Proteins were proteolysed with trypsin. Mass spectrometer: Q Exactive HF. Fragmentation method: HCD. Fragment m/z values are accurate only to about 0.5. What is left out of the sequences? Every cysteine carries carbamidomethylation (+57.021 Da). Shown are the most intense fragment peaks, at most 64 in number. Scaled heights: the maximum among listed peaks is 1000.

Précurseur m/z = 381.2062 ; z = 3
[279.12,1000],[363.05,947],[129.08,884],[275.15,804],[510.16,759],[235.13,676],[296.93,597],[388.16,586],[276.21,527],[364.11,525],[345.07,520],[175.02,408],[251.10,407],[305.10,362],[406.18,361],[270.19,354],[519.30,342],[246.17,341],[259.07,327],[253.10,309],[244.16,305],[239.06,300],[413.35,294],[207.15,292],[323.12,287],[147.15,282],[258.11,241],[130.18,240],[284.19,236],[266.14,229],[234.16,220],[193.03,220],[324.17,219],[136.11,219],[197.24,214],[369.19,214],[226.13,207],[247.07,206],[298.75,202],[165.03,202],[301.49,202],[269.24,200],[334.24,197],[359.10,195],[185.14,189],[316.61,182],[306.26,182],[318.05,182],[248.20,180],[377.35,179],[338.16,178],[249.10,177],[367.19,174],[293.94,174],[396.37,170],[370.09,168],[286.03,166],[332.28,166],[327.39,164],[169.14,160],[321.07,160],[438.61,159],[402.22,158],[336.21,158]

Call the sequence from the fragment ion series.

Charge 3+ and m/z 381.2062 put the neutral mass of the precursor at 1140.597 Da.

With water plus a proton (19.018) as the starting point, the y ladder from the C-terminus reads:
y1 175.02: +156.00 = R
y2 276.21: +101.19 = T
y3 413.35: +137.14 = H
Spacing between the final y ion and MH+: 728.25 = a stretch of undetermined residues

The b series is read from the N-terminus and starts from a proton (1.007):
b2 275.15: +274.14 = a gap, perhaps C(+57.02) + N, or H + H
b3 406.18: +131.03 = M
b4 519.30: +113.12 = L/I

Between the cleavages of b 519.30 and y 413.35, by the precursor mass: 209.96 = a gap, perhaps L/I + P

What the steps support is [274.14]ML[209.96]HTR; they leave the rest open. L = Leu or Ile.

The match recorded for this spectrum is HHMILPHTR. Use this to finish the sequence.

The gap of 274.14 is HH, calculated 274.118.
The gap of 209.96 is LP, calculated 210.137.
The whole peptide comes to 1140.597 Da, against 1140.597 measured.

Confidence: confident, 99%
Fragment matches:
175.02: y1
275.15: b2
276.21: y2
406.18: b3
413.35: y3
519.30: b4